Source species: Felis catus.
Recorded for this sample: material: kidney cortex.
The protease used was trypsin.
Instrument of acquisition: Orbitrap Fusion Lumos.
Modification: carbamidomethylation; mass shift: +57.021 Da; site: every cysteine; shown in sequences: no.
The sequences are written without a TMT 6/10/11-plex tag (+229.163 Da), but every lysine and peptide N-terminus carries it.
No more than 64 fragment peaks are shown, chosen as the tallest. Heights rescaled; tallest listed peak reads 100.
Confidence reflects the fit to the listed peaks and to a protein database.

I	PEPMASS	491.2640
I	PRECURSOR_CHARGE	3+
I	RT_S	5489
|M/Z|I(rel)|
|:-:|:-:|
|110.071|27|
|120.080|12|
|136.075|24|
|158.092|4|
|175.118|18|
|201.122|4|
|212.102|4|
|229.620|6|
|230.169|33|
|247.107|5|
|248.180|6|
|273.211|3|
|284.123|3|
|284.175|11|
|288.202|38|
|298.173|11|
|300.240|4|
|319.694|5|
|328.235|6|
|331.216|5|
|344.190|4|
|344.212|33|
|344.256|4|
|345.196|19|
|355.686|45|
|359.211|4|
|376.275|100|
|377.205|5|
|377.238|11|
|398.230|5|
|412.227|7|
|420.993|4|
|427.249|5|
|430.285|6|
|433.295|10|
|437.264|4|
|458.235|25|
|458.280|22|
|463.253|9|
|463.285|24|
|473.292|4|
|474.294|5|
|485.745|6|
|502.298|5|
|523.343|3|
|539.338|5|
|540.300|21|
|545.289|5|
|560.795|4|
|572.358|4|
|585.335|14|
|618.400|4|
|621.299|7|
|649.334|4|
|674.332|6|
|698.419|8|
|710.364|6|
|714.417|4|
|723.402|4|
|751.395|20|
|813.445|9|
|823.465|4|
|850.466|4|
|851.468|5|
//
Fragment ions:
- 110.07: imm(H)
- 158.09: y_1-17
- 175.12: y_1
- 230.17: cleaved tag
- 288.20: y_2
- 298.17: b_3(2+)
- 345.20: b_1
- 355.69: b_4(2+)
- 412.23: b_5(2+)
- 430.29: a_2
- 458.28: b_2
- 485.75: b_6(2+)
- 502.30: y_4
- 585.34: y_5-64
- 649.33: y_5
- 698.42: y_6-64
- 710.36: b_4
- 813.45: y_7-64
Potential peptides:
* DLHDLM(+15.99)VDLR (99%)
Mods: oxidation on M6 | Theoretical neutral mass: 1470.7704 Da | Share of listed intensity explained: 38% | Cleavages seen: 8 of 9 | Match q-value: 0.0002 | Residues whose order the peaks leave open: V7-D8